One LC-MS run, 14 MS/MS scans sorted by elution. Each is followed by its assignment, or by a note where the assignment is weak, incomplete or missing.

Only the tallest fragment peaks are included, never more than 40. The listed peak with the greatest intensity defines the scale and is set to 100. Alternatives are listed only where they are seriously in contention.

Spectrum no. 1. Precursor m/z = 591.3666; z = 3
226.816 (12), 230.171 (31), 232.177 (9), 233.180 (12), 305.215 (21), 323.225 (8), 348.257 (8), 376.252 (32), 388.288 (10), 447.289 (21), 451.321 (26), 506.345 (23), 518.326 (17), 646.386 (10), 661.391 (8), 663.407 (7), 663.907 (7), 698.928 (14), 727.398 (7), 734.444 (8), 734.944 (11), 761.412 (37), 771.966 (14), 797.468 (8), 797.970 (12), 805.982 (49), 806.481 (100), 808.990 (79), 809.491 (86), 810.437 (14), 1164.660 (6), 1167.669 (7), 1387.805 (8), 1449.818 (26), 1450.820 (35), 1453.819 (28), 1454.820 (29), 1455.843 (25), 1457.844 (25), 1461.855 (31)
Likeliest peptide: [TMTpro]-AAAQDQK[TMTpro]K[TMTpro]
Certainty: 0.99
Next best: none
Modifications: a TMTpro tag on the N-terminus, a TMTpro tag on K7 and a TMTpro tag on K8 | Formula: C59[13C]21H137N15[15N]6O22 | Error: +0.3 ppm | Intensity explained: 25% | Protein match: Uncharacterized protein (Bd2058, Q6MLF3) | Position in protein: 44-51 | Specificity: one end was not made by the enzyme | Residues the ladder does not order: Q6-K7
Ions assigned: 305.215 cleaved tag, 348.257 a1, 376.252 b1, 447.289 b2, 451.321 y1, 506.345 y3(2+), 518.326 b3, 646.386 b4, 661.391 b7(2+), 663.407 y6(2+), 663.907 y6(2+) isotope, 698.928 y7(2+), 761.412 b5

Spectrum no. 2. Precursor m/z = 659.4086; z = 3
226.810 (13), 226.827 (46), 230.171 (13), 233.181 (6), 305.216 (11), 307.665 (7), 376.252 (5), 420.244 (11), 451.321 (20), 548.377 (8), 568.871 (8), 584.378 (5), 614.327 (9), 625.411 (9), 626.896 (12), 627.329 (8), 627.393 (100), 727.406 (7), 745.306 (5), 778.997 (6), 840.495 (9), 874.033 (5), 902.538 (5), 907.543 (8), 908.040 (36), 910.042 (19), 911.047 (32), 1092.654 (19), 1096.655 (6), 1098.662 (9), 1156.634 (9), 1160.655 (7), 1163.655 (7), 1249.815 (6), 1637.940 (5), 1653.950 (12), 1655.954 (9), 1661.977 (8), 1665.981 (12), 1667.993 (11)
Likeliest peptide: [TMTpro]-DGHLIVN[Ammonia-loss]GK[TMTpro]K[TMTpro]
Certainty: 0.65
Next best: none
Ions assigned: 305.216 cleaved tag, 307.665 b3(2+), 420.244 b1, 451.321 y1, 568.871 y5(2+), 614.327 b3, 625.411 y6(2+), 727.406 b4, 778.997 y9(2+), 840.495 b5, 1249.815 y6

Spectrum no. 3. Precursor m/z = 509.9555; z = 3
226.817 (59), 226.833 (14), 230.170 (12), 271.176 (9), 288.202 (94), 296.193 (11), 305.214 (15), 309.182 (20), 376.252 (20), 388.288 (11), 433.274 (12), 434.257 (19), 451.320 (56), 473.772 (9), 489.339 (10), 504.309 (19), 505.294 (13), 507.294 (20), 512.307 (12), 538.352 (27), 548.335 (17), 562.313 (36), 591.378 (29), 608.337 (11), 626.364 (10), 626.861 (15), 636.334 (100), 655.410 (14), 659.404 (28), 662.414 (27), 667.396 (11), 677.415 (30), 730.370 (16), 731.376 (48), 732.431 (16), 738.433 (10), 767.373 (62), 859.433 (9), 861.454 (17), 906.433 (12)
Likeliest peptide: [TMTpro]-AMEMVAAS[Dehydrated]K[TMTpro]
Certainty: 0.40
Next best: none
Ions assigned: 296.193 y3(2+), 305.214 cleaved tag, 376.252 b1, 451.320 y1, 507.294 b2, 591.378 y3, 608.337 a3, 636.334 b3, 662.414 y4, 767.373 b4

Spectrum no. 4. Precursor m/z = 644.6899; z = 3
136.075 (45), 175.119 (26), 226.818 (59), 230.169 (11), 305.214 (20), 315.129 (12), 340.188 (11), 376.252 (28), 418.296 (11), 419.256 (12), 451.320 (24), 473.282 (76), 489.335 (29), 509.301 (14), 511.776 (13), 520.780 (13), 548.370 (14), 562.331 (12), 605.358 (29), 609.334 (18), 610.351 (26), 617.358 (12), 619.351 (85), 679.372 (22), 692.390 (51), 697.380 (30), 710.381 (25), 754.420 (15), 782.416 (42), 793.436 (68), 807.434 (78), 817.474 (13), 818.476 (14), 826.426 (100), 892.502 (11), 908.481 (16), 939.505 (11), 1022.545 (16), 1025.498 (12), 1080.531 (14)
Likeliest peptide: [TMTpro]-GFTSEITVTSN[Ammonia-loss]GK[TMTpro]
Certainty: 0.75
Next best: none
Ions assigned: 305.214 cleaved tag, 451.320 y1, 509.301 b2, 605.358 y3, 609.334 y9-H2O(2+), 610.351 b3, 679.372 b4-H2O, 692.390 y4, 697.380 b4, 793.436 y5, 826.426 b5, 892.502 y6, 939.505 b6, 1022.545 b7-H2O

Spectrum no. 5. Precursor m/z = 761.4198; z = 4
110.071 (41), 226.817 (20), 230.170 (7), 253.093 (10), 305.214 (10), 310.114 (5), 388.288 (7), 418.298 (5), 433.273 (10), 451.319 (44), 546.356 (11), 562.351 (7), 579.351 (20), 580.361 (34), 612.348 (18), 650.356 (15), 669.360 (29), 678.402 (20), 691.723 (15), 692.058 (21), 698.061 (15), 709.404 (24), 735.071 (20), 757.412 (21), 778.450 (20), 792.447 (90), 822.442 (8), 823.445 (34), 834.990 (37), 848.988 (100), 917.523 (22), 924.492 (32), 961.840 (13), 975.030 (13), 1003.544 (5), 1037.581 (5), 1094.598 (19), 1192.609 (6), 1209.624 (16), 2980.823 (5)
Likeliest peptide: [TMTpro]-QILENVRPTPMIHN[Deamidated]GLTNEEK[TMTpro]
Certainty: 0.99
Next best: none
Modifications: a TMTpro tag on the N-terminus, deamidation on N14 and a TMTpro tag on K21 | Formula: C120[13C]14H222N32[15N]4O41S | Error: +1.2 ppm | Intensity explained: 73% | Protein match: GTP cyclohydrolase 1 (folE, Q6MK87) | Position in protein: 36-56 | Residues the ladder does not order: E4-R7, P8-T9, P10-M11
Ions assigned: 110.071 imm(H), 253.093 internal HN[Deamidated], 305.214 cleaved tag, 310.114 internal HN[Deamidated]G, 433.273 b1, 451.319 y1, 546.356 b2, 562.351 y2-H2O, 579.351 b7(2+), 580.361 y2, 650.356 b14(3+), 669.360 b15(3+), 678.402 b9(2+), 709.404 y3, 792.447 b11(2+), 823.445 y4, 848.988 b12(2+), 917.523 b13(2+), 924.492 y5, 975.030 b14(2+), 1003.544 b15(2+), 1037.581 y6, 1094.598 y7, 1192.609 y18(2+), 1209.624 y8

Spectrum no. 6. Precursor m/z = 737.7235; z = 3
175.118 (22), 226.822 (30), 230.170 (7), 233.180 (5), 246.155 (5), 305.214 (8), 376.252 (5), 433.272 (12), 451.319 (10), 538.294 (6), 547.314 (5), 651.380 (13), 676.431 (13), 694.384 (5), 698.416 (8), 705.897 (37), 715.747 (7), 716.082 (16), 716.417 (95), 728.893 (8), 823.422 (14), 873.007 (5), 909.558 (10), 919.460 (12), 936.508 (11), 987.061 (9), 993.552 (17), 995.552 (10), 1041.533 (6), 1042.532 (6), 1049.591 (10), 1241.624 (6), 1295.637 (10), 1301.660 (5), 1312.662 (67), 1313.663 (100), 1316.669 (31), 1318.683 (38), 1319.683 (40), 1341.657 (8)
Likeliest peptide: no reliable match

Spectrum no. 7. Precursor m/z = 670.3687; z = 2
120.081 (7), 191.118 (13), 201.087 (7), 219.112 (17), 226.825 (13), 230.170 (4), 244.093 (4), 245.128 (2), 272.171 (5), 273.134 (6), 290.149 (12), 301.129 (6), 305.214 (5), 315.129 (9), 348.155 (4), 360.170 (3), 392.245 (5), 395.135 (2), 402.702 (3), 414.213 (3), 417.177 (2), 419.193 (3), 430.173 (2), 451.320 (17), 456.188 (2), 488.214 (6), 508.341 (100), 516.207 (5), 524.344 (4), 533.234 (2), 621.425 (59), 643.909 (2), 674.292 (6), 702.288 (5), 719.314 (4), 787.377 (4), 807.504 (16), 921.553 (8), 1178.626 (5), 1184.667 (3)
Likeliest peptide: AFAENWLGK[TMTpro]
Certainty: 0.99
Next best: none
Modifications: a TMTpro tag on K9 | Formula: C57[13C]7H95N13[15N]2O16 | Error: -2.1 ppm | Intensity explained: 82% | Residues the ladder does not order: A1-F2
Ions assigned: 120.081 imm(F), 191.118 a2, 201.087 internal AE, 219.112 b2, 244.093 internal EN, 273.134 internal NW-CO, 290.149 b3, 301.129 internal NW, 305.214 cleaved tag, 315.129 internal AEN, 348.155 internal FAE, 414.213 internal NWL, 419.193 b4, 430.173 internal ENW, 451.320 y1, 508.341 y2, 516.207 b5-NH3, 533.234 b5, 621.425 y3, 702.288 b6-NH3, 719.314 b6, 807.504 y4, 921.553 y5

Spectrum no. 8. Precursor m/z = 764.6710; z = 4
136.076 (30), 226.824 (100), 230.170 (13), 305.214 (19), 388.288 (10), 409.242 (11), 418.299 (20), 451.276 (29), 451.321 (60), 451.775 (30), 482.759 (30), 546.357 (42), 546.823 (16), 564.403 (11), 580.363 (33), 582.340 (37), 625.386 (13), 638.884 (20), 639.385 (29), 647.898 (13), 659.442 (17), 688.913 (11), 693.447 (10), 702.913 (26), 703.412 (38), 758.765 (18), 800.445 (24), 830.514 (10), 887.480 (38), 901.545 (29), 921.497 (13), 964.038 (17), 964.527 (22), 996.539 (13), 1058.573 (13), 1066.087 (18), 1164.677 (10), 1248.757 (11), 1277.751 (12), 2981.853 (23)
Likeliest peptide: [TMTpro]-IQIGNAYPFEEEK[TMTpro]SM[Oxidation]EIK[TMTpro] picked at isotope +1
Certainty: 0.85
Next best: none
Modifications: a TMTpro tag on the N-terminus, a TMTpro tag on K13, oxidation on M15 and a TMTpro tag on K18 | Formula: C119[13C]21H223N25[15N]6O41S | Intensity explained: 29% | Protein match: Cell shape-determining protein MreB (mreB, Q6MR84) | Position in protein: 238-255 | Residues the ladder does not order: G4-N5, Y7-M15
Ions assigned: 136.076 imm(Y), 305.214 cleaved tag, 418.299 b1, 451.321 y1, 546.357 b2, 564.403 y2, 659.442 b3, 693.447 y3, 800.445 y8-H2O(2+), 830.514 b5, 901.545 b6

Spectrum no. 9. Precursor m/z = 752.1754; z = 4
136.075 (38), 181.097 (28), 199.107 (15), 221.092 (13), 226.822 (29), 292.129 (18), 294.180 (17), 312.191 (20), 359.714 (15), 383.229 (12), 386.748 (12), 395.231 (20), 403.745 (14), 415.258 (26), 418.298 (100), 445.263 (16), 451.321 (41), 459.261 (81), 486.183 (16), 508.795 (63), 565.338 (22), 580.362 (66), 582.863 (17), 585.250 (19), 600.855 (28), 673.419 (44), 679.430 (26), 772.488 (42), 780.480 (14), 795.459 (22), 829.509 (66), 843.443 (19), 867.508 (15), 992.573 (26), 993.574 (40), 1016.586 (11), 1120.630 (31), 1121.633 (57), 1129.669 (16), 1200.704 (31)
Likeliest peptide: [TMTpro]-HIYAQVIAPN[Deamidated]GSEVLVAASTVEK[TMTpro]
Certainty: 0.90
Next best: none
Modifications: a TMTpro tag on the N-terminus, deamidation on N10 and a TMTpro tag on K23 | Formula: C123[13C]14H223N29[15N]4O41 | Error: -0.2 ppm | Intensity explained: 45% | Residues the ladder does not order: H1-Y3, P9-E13, V14-A18
Ions assigned: 136.075 imm(Y), 359.714 b3(2+), 395.231 b4(2+), 451.321 y1, 459.261 b5(2+), 486.183 internal PN[Deamidated]GSE, 508.795 b6(2+), 565.338 b7(2+), 580.362 y2, 585.250 internal PN[Deamidated]GSEV, 600.855 b8(2+), 679.430 y3, 780.480 y4, 843.443 b13(2+), 867.508 y5, 1016.586 b6, 1129.669 b7, 1200.704 b8

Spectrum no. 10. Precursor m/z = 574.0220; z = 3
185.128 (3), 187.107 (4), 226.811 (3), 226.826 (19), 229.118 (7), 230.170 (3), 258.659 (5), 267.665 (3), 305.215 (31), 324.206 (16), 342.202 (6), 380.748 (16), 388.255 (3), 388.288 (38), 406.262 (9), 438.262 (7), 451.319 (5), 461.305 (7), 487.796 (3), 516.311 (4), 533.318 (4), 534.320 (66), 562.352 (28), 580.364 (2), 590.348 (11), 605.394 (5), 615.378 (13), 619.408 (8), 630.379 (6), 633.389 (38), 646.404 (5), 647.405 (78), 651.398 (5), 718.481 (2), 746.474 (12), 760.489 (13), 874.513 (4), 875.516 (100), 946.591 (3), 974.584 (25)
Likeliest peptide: no peptide assigned

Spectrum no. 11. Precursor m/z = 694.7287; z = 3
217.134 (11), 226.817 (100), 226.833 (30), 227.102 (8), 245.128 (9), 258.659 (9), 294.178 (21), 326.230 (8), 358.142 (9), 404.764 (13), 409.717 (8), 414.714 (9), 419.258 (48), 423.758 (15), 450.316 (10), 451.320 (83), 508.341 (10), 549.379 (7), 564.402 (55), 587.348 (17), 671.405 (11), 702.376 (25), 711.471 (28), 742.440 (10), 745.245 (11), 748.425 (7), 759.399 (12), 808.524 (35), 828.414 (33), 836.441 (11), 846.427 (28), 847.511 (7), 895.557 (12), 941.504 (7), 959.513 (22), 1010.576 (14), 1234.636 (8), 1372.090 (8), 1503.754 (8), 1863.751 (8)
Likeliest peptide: [TMTpro]-NPAN[Deamidated]GSLLDSPFLK[TMTpro]
Certainty: 0.99
Next best: none
Modifications: a TMTpro tag on the N-terminus, deamidation on N4 and a TMTpro tag on K14 | Formula: C82[13C]14H154N18[15N]4O28 | Error: -0.5 ppm | Intensity explained: 58% | Protein match: Efflux pump component MtrF (mtrF, Q6MHA6) | Position in protein: 291-304 | Residues the ladder does not order: P2-A3
Ions assigned: 217.134 internal PF-CO, 245.128 internal PF, 404.764 y4(2+), 419.258 b1, 451.320 y1, 564.402 y2, 587.348 b3, 702.376 b4, 711.471 y3, 748.425 y11(2+), 759.399 b5, 808.524 y4, 828.414 b6-H2O, 846.427 b6, 895.557 y5, 941.504 b7-H2O, 959.513 b7, 1010.576 y6

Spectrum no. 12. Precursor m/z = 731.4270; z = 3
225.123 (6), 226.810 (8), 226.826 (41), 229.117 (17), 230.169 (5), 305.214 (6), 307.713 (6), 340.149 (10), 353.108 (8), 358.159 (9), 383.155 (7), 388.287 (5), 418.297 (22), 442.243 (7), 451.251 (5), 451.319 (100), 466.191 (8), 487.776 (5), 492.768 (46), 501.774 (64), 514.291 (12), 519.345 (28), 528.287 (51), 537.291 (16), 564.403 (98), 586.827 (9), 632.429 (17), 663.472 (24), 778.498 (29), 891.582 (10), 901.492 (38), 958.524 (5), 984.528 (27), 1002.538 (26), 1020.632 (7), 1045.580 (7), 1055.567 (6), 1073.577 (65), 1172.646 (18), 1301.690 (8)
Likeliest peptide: [TMTpro]-LTLN[Ammonia-loss]GDTAVELDVLK[TMTpro]
Certainty: 0.70
Next best: none
Ions assigned: 229.117 internal VE, 305.214 cleaved tag, 340.149 internal ELD-H2O, 358.159 internal ELD, 383.155 internal LN[Ammonia-loss]GD, 418.297 b1, 451.319 y1, 519.345 b2, 564.403 y2, 632.429 b3, 663.472 y3, 778.498 y4, 891.582 y5, 901.492 b6, 984.528 b7-H2O, 1002.538 b7, 1020.632 y6, 1045.580 a8, 1055.567 b8-H2O, 1073.577 b8, 1172.646 b9, 1301.690 b10

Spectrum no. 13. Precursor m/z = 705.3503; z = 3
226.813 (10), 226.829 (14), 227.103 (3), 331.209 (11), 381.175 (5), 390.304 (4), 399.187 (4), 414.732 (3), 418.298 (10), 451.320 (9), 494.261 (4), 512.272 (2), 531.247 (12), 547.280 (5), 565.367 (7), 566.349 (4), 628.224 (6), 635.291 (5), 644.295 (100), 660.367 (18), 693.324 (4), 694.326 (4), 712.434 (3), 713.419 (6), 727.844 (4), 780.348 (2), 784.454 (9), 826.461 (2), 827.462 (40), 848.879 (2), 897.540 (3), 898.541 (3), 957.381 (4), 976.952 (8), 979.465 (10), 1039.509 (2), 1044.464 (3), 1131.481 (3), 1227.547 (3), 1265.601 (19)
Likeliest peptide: [TMTpro]-LFFDPETYDLSEVGR + a sodium ion in place of a proton (+21.982 Da) (site open)
Certainty: 0.90
Next best: none
Protein match: DNA-directed RNA polymerase subunit beta (rpoB, Q6MJ09) | Position in protein: 408-422
Ions assigned: 227.103 internal PE, 331.209 y3, 390.304 a1, 399.187 y7(2+), 418.298 b1, 531.247 y9(2+), 547.280 y5, 565.367 b2, 628.224 internal PETYD[Cation:Na], 635.291 y11-H2O(2+), 644.295 y11(2+), 660.367 y6, 712.434 b3, 780.348 y7-NH3, 827.462 b4, 848.879 y14(2+), 1044.464 y9-NH3

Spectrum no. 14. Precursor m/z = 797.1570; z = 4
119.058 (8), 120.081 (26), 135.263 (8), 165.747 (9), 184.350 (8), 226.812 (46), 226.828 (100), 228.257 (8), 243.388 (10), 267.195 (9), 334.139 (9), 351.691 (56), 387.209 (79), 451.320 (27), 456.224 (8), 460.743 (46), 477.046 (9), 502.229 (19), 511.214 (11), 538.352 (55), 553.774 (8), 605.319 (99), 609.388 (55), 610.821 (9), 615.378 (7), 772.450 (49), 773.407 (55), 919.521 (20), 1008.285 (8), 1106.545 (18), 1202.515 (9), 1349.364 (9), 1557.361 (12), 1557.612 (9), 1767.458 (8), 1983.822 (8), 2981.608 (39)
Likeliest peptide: [TMTpro]-DANPAFADLMFEQN[Deamidated]GLNLFYASK[TMTpro]
Certainty: 0.70
Next best: [TMTpro]-DANPAFADLMFEQNGLN[Deamidated]LFYASK[TMTpro] [0.15]
Protein match: Major outer membrane protein (Bd0427, Q6MQN4) | Position in protein: 102-124
Ions assigned, assuming the first: 120.081 imm(F), 334.139 internal FAD, 451.320 y1, 502.229 internal PAFAD, 538.352 y2, 605.319 b3, 609.388 y3, 772.450 y4, 773.407 b5, 919.521 y5, 1106.545 b8

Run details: Protease: trypsin. Instrument for these spectra: Orbitrap Fusion Lumos.